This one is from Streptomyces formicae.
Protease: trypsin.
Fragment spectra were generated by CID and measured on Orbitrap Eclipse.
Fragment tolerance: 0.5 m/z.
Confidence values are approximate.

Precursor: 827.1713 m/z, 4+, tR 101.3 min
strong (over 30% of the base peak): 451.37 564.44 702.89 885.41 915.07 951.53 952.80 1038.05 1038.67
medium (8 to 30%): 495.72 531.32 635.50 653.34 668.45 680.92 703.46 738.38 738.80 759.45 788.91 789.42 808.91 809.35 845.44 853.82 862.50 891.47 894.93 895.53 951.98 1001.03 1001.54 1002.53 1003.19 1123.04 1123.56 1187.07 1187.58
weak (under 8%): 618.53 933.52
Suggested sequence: [TMTpro]-TLVDEAGADEVIVLTDPHYVEEFFHR
Confidence: 90%
Lower-ranked matches: -
PTMs: a TMTpro tag on the N-terminus | Molecular formula: C144[13C]7H226N34[15N]2O47 | Matched intensity: 26% | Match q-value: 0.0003 | From protein: Indole-3-glycerol phosphate synthase (KY5_6257, A0A291QIK4) | Residues: 103-128 | Precursor neutral mass: 3304.656 Da
Fragment annotation: 680.92 = y10^2, 738.38 = y11^2 +D, 788.91 = y12^2 +T, 845.44 = y13^2 +L, 894.93 = y14^2 +V, 951.53 = y15^2 +I, 1001.03 = y16^2 +V, 1123.04 = y18^2 +DE, 1187.07 = y20^2 +GA, 618.53 = b3 +[TMTpro]-TLV, 862.50 = b5 +DE, 933.52 = b6 +A, 702.89 = b11^2, 808.91 = b13^2 +IV